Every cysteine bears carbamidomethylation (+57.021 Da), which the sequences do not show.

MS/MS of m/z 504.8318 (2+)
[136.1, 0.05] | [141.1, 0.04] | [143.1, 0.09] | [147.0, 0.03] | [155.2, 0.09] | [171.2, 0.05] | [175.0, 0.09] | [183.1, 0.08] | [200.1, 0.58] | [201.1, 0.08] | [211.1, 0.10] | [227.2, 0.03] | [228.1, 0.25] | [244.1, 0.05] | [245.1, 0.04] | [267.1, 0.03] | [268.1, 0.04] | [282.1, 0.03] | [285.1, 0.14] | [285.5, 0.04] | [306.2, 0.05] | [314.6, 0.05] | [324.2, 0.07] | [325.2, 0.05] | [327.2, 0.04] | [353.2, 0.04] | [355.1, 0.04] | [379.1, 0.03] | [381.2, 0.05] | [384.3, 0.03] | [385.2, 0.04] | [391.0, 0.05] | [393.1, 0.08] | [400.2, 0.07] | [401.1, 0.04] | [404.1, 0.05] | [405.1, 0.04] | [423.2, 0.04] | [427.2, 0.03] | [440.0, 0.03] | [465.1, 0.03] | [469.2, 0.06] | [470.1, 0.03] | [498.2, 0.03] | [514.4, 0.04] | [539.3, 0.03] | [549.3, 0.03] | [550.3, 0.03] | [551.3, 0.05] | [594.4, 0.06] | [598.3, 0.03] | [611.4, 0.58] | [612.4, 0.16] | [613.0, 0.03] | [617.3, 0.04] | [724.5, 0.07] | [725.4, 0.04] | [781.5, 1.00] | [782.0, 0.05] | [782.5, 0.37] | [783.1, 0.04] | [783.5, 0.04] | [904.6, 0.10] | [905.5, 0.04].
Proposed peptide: NIGLPLIIR
Assignment confidence: 99%
Also possible: none
Modified residues: none | Error: -0.1 ppm | Intensity explained: 57% | Bonds covered: 5 of 8 | Protein: Biosynthetic arginine decarboxylase (speA, Q116S0) | Protein's organism: Trichodesmium erythraeum
Peak identities:
ion	m/z
y1	175.0
y4	514.4
y5	611.4
y5++	306.2
y6	724.5
y7	781.5
b2	228.1
b3	285.1
y3-NH3	384.3
y5-NH3	594.4
b2-NH3	211.1
b3-H2O	267.1
b3-NH3	268.1
b4-NH3	381.2
a2	200.1
y5 isotope	612.4
y6 isotope	725.4

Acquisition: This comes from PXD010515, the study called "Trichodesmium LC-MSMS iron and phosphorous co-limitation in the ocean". The biological source of the sample is Trichodesmium erythraeum IMS101. Recorded for this sample: strain: IMS101. The peptides result from digestion with trypsin. Instrument = Orbitrap Fusion. Expect fragment mass errors of up to 0.5 m/z.